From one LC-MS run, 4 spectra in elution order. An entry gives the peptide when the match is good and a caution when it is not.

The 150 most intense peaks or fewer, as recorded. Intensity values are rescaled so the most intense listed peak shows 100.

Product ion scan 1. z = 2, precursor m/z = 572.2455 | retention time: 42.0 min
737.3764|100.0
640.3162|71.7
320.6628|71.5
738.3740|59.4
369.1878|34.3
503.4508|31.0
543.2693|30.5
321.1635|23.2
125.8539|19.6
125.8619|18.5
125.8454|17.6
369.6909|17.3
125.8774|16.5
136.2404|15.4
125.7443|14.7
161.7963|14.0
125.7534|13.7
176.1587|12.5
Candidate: SCDTPPPC[Propionamide]PR
Confidence: 0.35
Annotated peaks: 320.66 y5^2 | 321.16 y5^2 isotope | 369.19 y6^2 | 369.69 y6^2 isotope | 543.27 y4 | 640.32 y5 | 737.38 y6 | 738.37 y6 isotope

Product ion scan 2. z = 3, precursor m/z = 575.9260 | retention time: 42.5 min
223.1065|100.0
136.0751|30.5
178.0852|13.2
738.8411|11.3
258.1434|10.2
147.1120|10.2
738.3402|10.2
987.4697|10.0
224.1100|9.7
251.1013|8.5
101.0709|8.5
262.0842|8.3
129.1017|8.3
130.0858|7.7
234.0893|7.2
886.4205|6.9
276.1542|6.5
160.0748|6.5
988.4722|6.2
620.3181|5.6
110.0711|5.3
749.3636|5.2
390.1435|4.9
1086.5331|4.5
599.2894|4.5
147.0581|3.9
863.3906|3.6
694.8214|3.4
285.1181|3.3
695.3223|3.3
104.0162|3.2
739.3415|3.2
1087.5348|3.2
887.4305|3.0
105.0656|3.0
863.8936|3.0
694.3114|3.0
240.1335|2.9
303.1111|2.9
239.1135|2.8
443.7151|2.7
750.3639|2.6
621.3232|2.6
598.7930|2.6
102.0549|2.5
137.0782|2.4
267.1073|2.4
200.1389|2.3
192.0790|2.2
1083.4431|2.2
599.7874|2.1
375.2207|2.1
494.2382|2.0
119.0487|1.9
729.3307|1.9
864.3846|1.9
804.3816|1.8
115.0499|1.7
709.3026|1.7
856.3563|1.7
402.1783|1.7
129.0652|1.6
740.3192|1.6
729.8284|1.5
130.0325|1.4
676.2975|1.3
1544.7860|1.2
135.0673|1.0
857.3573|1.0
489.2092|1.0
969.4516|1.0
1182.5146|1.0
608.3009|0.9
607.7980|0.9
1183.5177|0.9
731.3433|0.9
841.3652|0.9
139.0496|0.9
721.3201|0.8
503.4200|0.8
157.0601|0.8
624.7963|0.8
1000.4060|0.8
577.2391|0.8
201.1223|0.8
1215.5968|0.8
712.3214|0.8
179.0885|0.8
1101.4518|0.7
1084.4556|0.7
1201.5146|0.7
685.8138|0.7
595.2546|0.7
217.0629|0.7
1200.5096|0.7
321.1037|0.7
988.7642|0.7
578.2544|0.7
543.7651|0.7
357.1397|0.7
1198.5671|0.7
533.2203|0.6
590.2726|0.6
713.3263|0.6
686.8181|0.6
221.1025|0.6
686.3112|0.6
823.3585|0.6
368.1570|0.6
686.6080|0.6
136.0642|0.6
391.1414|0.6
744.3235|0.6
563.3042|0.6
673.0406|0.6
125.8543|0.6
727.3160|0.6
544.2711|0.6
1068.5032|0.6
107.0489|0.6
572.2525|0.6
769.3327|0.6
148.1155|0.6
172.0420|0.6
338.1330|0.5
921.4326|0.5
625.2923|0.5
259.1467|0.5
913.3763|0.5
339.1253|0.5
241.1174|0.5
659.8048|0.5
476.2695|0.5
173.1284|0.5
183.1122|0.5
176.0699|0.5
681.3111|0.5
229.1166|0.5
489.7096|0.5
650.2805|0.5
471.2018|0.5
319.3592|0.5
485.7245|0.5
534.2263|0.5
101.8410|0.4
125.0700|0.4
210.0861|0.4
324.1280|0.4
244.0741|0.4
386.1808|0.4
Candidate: SYSC[Propionamide]QVTHEGSTVEK
Confidence: 0.75
Annotated peaks: 101.07 Imm-Q | 102.05 Imm-E | 110.07 Imm-H | 129.10 y1-18 | 130.09 y1-17 | 136.08 Imm-Y | 137.08 Imm-Y isotope | 147.11 y1 | 148.12 y1 isotope | 173.13 int(VT-28) | 183.11 int(VT-18) | 201.12 int(VT) | 221.10 int(TH-18) | 223.11 a2 | 224.11 a2 isotope | 229.12 int(VE) | 234.09 int(SC[Propionamide]-28) | 239.11 int(TH) | 244.07 int(SC[Propionamide]-18) | 251.10 b2 | 258.14 y2-18 | 259.15 y2-18 isotope | 262.08 int(SC[Propionamide]) | 267.11 int(HE) | 276.15 y2 | 303.11 int(C[Propionamide]Q) | 324.13 int(HEG) | 338.13 b3 | 368.16 int(THE) | 375.22 y3 | 390.14 int(SC[Propionamide]Q) | 402.18 int(C[Propionamide]QV) | 443.72 y8^2 | 476.27 y4 | 485.72 y9-17^2 | 489.21 b8^2 | 489.71 b8^2 isotope | 494.24 y9^2 | 563.30 y5 | 598.79 y11-18^2 | 599.29 y11-17^2 | 599.79 y11-17^2 isotope | 607.80 y11^2 | 608.30 y11^2 isotope | 620.32 y6 | 621.32 y6 isotope | 685.81 y12-18^2 | 686.31 y12-18^2 isotope | 686.82 y12-18^2 2nd isotope | 694.82 y12^2 | 695.32 y12^2 isotope | 729.33 y13-18^2 | 729.83 y13-18^2 isotope | 738.34 y13^2 | 738.84 y13^2 isotope | 739.34 y13^2 2nd isotope | 749.36 y7 | 750.36 y7 isotope | 863.39 prec^2 | 863.89 prec^2 isotope | 886.42 y8 | 887.43 y8 isotope | 969.45 y9-18 | 987.47 y9 | 988.47 y9 isotope | 1086.53 y10 | 1087.53 y10 isotope

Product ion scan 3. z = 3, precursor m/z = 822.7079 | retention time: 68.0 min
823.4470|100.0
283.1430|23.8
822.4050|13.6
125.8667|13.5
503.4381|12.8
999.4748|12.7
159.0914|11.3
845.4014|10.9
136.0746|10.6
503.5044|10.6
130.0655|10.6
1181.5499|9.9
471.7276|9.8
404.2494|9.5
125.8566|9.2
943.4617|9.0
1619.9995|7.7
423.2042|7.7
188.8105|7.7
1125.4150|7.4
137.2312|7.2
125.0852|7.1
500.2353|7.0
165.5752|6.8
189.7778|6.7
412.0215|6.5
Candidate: YFENGKDVNDWVGPPNDN[Deamidated]GVTK
Confidence: 0.55
Annotated peaks: 136.07 Imm-Y | 159.09 Imm-W | 283.14 a2 | 404.25 y4 | 423.20 y8^2 | 471.73 y9^2 | 500.24 y10^2 | 845.40 y8 | 999.47 y10

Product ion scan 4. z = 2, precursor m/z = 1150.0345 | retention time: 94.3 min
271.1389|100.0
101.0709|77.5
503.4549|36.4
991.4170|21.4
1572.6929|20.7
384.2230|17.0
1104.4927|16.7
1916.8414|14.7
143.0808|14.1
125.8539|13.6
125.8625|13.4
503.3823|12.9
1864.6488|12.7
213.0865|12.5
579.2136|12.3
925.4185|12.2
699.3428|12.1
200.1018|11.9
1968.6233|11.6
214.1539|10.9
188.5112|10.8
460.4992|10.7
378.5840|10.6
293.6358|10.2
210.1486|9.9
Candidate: AAQLPDMPLEELGQQVDC[Propionamide]DR
Confidence: 0.35
Annotated peaks: 101.07 Imm-Q | 143.08 b2 | 271.14 b3 | 384.22 b4 | 579.21 y4 | 991.42 y8 | 1104.49 y9

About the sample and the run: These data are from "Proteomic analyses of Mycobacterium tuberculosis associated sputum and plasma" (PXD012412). Species in the dataset: Mycobacterium tuberculosis and Homo sapiens. Proteomic survey of sputum and blood plasma from people with active tuberculosis, latent tuberculosis and healthy individuals, aiming to find biomarkers that distinguish infection outcomes. Proteins digested by filter-aided sample preparation (FASP) with trypsin; shotgun LC-MS/MS on an Ultimate 3000 nano-LC coupled to a Q Exactive mass spectrometer, data-dependent acquisition. Sample conditions: extract: FASP tryptic digest. The peptides come from proteins digested with trypsin. Setup: Q Exactive, HCD.